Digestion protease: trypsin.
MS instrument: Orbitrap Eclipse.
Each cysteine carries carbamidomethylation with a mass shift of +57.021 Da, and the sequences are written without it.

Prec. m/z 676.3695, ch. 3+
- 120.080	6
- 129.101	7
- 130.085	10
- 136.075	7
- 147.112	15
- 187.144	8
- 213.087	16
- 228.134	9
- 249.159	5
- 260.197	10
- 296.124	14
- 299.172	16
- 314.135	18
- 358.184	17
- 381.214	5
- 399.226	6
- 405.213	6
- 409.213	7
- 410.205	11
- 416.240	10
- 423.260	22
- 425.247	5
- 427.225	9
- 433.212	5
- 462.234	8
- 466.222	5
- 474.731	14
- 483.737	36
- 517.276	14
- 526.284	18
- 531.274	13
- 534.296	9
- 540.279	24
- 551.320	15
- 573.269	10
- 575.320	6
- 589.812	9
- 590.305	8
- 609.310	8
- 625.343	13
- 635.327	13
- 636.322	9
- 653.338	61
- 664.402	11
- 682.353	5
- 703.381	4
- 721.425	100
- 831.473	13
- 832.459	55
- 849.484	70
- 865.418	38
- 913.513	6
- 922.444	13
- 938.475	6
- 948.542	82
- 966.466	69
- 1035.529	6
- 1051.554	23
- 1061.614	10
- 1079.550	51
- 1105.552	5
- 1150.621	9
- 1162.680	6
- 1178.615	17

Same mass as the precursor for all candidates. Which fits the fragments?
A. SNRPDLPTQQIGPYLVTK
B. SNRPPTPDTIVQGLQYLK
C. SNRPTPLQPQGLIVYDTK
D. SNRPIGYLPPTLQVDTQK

(B)
How many b and y ions does each candidate match? 3 for A, 21 for B, 4 for C and 7 for D.

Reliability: confident
What each peak is: 129.101 y1-H2O; 130.085 y1-NH3; 136.075 imm. Y; 147.112 y1; 213.087 int PD; 228.134 int VQ; 260.197 y2; 296.124 int TPD-H2O; 299.172 int QGL; 314.135 int TPD; 358.184 b3; 405.213 int LQY; 423.260 y3; 425.247 y7++; 433.212 b8++; 462.234 int GLQY; 474.731 b9-H2O++; 483.737 b9++; 526.284 int PDTIV; 531.274 b10-H2O++; 534.296 y4-NH3; 540.279 b10++; 551.320 y4; 589.812 b11++; 625.343 a6; 635.327 b6-H2O; 653.338 b6; 664.402 y5; 682.353 b13++; 721.425 y6; 832.459 y7-NH3; 849.484 y7; 865.418 b8; 913.513 y16++; 938.475 a9; 966.466 b9; 1051.554 a10; 1079.550 b10; 1150.621 a11; 1162.680 y10; 1178.615 b11